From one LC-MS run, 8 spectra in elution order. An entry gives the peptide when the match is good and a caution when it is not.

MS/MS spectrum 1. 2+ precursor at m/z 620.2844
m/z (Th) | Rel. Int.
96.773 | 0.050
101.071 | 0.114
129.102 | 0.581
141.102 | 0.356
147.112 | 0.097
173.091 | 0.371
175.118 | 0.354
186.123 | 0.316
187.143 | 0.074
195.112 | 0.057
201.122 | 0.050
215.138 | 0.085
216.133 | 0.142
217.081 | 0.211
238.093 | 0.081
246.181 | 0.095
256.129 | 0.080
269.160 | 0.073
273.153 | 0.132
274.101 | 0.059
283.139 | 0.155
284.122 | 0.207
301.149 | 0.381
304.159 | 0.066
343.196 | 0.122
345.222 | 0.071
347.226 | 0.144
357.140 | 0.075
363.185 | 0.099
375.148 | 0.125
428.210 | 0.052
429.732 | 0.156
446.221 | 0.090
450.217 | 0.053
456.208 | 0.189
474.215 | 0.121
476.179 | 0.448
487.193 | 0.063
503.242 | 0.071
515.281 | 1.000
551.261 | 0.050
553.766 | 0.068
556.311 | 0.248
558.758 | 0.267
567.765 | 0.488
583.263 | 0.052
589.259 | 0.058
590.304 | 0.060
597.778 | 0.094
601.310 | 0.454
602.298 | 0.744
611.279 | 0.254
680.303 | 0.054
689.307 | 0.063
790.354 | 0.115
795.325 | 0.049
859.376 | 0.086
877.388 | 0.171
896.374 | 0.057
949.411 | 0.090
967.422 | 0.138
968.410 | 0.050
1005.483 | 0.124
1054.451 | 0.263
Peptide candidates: {"K(+57.02)SATDETSKES": "tentative, 50%", "(+57.02)-KSATDETSKES": "speculative, 35%"}
Localization is not certain.
Observed mass: 1238.554 Da
Fragment ions, assuming the first:
567.765: b10²⁺
558.758: b10-H2O²⁺
1054.451: y10
611.279: prec-H2O²⁺
217.081: y2-H2O
877.388: b8
967.422: y9
273.153: b2
375.148: internal-SATD
1005.483: b9
790.354: b7
363.185: y3
446.221: internal-ETSK
949.411: y9-H2O
859.376: b8-H2O
256.129: b2-NH3
503.242: b9²⁺
689.307: b6
896.374: y8
680.303: y6
450.217: y4
428.210: b4-NH3
551.261: y5
795.325: y7

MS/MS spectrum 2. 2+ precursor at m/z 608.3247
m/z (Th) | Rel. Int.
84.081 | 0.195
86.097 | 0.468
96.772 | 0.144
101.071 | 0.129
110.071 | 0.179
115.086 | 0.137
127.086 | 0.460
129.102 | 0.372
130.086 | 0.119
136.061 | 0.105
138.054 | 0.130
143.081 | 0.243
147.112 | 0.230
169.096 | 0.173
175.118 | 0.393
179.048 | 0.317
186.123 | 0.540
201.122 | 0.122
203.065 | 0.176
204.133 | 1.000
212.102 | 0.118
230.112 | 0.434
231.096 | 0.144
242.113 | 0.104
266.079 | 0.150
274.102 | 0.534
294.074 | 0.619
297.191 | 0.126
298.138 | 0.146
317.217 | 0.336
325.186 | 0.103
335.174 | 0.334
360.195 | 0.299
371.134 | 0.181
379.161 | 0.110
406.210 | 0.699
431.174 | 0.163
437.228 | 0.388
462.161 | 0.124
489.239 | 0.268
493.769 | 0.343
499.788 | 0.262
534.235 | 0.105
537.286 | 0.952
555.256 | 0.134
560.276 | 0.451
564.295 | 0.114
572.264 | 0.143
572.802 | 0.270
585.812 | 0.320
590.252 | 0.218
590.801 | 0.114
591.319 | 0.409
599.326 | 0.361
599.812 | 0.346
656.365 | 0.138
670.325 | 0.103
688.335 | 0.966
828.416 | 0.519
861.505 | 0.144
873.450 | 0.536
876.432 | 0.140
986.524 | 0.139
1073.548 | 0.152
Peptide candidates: {"AASLK(+57.02)QAEANR": "good, 90%"}
Formula: C49H86N18O18
Matched intensity: 43%
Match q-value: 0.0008
Observed mass: 1214.635 Da
Residues the ladder does not order: A9-N10
Fragment ions:
688.335: y6
537.286: y9²⁺
873.450: y7
86.097: imm. L/I
560.276: y5
230.112: b3
175.118: y1
437.228: y7²⁺
599.326: prec-H2O²⁺
599.812: prec-NH3²⁺
493.769: y8²⁺
360.195: y3
572.802: y10²⁺
489.239: y4
143.081: b2
1073.548: y9
986.524: y8
656.365: b6
115.086: a2
101.071: imm. Q
201.122: internal-SL
212.102: b3-H2O
564.295: y10-NH3²⁺
325.186: b4-H2O
670.325: y6-H2O

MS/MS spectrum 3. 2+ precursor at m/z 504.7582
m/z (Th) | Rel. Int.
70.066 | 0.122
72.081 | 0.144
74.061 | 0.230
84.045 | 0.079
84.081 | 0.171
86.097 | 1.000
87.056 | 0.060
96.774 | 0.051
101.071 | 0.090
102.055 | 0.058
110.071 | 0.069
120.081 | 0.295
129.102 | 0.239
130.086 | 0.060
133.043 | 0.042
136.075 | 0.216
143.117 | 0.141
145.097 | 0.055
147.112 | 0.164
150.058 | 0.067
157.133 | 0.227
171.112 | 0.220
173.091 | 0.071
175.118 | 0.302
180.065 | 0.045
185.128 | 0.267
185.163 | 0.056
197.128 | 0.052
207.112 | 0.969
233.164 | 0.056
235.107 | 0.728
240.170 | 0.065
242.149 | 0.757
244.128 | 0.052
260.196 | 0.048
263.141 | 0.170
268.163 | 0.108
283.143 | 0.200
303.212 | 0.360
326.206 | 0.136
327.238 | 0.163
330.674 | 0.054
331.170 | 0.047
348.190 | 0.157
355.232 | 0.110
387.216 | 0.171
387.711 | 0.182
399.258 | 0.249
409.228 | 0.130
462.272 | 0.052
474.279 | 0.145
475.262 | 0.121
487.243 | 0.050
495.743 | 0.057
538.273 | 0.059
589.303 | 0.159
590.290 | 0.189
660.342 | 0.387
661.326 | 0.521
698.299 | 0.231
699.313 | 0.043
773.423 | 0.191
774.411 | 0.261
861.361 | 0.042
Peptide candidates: {"SFIADGN(+0.98)KR": "firm, 98%"}
Formula: C43H69N13O15
Matched intensity: 49%
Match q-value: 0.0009
Observed mass: 1007.502 Da
Residues the ladder does not order: S1-F2, G6-N7
Fragment ions:
86.097: imm. L/I
207.112: a2
235.107: b2
661.326: y6
303.212: y2
175.118: y1
120.081: imm. F
185.128: internal-IA
774.411: y7
157.133: internal-IA-CO
590.290: y5
387.711: y7²⁺
84.081: imm. K-NH3
348.190: b3
475.262: y4
244.128: internal-N(+0.98)K
331.170: y6²⁺

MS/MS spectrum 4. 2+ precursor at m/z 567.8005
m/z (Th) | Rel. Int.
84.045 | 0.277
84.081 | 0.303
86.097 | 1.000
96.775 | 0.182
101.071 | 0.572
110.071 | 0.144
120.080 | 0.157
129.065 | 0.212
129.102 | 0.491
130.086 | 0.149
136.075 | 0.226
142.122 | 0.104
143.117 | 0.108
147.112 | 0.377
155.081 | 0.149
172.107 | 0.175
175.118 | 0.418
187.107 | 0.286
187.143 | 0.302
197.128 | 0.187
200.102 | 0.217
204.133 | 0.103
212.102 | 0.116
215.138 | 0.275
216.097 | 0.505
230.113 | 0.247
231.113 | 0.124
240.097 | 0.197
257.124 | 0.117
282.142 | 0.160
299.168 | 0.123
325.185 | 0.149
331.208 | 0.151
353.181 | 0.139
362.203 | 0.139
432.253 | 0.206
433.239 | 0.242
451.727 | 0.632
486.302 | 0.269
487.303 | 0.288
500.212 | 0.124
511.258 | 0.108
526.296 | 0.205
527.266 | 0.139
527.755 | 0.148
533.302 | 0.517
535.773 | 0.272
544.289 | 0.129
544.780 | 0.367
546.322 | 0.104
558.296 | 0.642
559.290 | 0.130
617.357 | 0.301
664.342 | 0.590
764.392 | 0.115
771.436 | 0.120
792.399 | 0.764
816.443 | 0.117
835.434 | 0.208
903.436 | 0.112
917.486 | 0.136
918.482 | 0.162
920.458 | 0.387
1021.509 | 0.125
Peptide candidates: {"QAVAM(+15.99)AIASQK selected as M+1": "firm, 99%"}
Formula: C47H84N14O16S
Matched intensity: 37%
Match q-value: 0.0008
Observed mass: 1133.586 Da (M+1 peak)
Residues the ladder does not order: Q1-A2, S9-Q10
Fragment ions:
86.097: imm. L/I
558.296: prec-H2O²⁺
101.071: a1
129.102: y1-H2O
147.112: y1
84.081: imm. K-NH3
617.357: y6
84.045: imm. Q-NH3
433.239: y4
200.102: b2
835.434: y8
172.107: a2
282.142: b3-NH3
130.086: y1-NH3
353.181: b4-NH3
362.203: y3
500.212: b5-NH3
299.168: b3
771.436: y8-CH4SO
764.392: y7
546.322: y5

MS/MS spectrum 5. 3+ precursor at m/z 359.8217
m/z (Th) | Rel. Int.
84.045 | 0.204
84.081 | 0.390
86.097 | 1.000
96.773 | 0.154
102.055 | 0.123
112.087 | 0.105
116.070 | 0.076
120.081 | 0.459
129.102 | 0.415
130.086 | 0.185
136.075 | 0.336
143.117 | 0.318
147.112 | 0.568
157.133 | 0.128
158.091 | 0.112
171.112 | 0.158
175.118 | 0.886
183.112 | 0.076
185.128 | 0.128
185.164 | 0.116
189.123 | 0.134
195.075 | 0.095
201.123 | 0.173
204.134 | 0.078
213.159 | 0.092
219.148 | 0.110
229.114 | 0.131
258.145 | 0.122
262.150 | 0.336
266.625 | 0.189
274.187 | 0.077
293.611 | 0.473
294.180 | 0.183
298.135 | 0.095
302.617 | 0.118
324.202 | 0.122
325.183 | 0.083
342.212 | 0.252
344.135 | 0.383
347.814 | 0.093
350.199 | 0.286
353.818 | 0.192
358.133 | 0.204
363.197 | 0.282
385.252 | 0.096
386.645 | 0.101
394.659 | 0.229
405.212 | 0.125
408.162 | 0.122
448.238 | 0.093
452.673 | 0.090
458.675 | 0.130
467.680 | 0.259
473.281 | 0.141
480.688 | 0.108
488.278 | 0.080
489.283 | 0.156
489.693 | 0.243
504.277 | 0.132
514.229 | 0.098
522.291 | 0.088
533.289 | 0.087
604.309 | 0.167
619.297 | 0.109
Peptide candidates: {"VYLGDETSR + a calcium ion in place of two protons (+37.947 Da) (site open)": "good, 90%"}
Observed mass: 1076.443 Da
Fragment ions:
86.097: imm. L/I
175.118: y1
262.150: y2
136.075: imm. Y
363.197: y3
489.693: y8²⁺
84.045: imm. E-H2O
353.818: prec-H2O³⁺
102.055: imm. E
408.162: y7²⁺
158.091: y1-NH3
480.688: y8-H2O²⁺
112.087: imm. R-NH3

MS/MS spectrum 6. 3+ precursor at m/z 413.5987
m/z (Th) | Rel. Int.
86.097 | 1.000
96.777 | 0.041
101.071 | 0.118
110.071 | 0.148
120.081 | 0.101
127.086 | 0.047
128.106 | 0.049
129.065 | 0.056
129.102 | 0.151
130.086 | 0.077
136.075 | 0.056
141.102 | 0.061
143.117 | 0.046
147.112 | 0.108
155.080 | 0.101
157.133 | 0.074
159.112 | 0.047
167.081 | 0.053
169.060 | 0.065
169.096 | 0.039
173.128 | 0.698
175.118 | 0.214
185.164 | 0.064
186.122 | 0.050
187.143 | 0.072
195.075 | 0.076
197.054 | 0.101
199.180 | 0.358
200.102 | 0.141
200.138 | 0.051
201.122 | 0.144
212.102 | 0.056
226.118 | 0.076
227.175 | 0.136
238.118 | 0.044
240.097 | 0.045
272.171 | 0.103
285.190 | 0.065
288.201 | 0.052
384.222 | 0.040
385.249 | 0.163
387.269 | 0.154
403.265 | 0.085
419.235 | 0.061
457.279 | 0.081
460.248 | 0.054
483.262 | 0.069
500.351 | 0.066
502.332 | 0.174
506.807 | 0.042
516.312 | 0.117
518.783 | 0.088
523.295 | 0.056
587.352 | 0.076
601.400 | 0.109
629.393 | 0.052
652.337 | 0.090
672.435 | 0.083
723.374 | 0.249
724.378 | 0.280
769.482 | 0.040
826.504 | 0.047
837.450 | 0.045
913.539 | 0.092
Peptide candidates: {"LIVSGPAVVK(+57.02)AK": "fair, 75%"}
Observed mass: 1237.774 Da
Fragment ions:
86.097: imm. L/I
199.180: a2
502.332: y4
385.249: y7²⁺
129.102: y1-H2O
201.122: y2-NH3
227.175: b2
601.400: y5
147.112: y1
913.539: y9
403.265: y3
672.435: y6
457.279: y9²⁺
130.086: y1-NH3
226.118: internal-GPA
200.138: y2-H2O
826.504: y8
506.807: y10²⁺
769.482: y7

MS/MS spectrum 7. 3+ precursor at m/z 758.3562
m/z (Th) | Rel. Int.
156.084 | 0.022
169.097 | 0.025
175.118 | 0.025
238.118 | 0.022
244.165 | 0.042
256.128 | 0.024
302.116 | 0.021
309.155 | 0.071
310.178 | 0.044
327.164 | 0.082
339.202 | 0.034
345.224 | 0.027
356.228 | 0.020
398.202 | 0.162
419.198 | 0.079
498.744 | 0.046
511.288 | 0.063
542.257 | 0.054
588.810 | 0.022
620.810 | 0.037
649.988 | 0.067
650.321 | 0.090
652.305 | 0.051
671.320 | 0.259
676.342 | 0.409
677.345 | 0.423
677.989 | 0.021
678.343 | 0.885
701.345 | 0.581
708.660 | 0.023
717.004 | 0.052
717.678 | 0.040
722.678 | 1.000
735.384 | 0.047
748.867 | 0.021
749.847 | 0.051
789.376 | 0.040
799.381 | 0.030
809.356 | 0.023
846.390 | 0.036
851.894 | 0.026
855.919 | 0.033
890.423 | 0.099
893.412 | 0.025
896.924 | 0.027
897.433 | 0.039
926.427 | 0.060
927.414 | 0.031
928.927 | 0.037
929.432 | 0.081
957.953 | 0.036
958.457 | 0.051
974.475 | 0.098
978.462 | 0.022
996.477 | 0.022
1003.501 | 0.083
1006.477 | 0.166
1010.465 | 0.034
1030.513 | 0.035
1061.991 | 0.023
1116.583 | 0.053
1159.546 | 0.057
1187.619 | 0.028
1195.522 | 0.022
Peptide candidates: {"AMPNM(+15.99)LVFRPGDGNETSGAYK selected as M+2": "fair, 65%", "AM(+15.99)PNMLVFRPGDGNETSGAYK selected as M+2": "speculative, 15%"}
Localization is not certain.
Observed mass: 2272.047 Da (M+2 peak)
Fragment ions, assuming the first:
929.432: y17²⁺
926.427: y9
749.847: y14²⁺
310.178: y2
855.919: y16²⁺
799.381: y15²⁺
1195.522: y12

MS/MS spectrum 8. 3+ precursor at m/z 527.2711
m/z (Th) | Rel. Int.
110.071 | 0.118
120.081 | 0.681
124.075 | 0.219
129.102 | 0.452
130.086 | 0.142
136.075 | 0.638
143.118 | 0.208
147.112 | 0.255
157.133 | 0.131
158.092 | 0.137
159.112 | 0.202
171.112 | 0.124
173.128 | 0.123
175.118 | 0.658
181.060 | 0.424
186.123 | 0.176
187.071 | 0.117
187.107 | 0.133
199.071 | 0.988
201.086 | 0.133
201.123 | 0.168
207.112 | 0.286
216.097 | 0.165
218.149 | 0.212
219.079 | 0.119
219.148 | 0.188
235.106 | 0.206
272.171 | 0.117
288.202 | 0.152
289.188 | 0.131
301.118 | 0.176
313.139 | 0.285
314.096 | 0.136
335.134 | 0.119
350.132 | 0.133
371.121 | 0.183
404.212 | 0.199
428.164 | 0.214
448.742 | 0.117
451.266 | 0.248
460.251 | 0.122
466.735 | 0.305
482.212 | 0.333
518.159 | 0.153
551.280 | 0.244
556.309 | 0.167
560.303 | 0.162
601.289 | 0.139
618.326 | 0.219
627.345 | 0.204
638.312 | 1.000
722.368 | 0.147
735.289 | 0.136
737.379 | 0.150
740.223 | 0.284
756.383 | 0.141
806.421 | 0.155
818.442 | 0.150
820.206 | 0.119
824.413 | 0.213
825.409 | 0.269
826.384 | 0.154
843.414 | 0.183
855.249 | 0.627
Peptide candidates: {"GLK(+57.02)AEAESVSFDAAK": "tentative, 50%", "GLKAE(+57.02)AESVSFDAAK": "speculative, 15%", "(+57.02)-GLKAEAESVSFDAAK": "speculative, 5%"}
Localization is not certain.
Observed mass: 1578.791 Da
Fragment ions, assuming the first:
638.312: y6
120.081: imm. F
129.102: y1-H2O
825.409: b8-H2O
147.112: y1
551.280: y5
824.413: y8
218.149: y2
143.118: a2
627.345: b6
404.212: y4
843.414: b8
201.123: y2-NH3
556.309: b5
826.384: b8-NH3
737.379: y7
130.086: y1-NH3
756.383: b7
350.132: internal-SFD
289.188: y3
171.112: b2

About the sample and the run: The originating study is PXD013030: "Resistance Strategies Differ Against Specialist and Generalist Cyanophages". The sample: organism: Synechococcus; treatment: cyanophage infection. Digestion of the proteins employed trypsin. Recorded with HCD fragmentation (instrument: Q Exactive).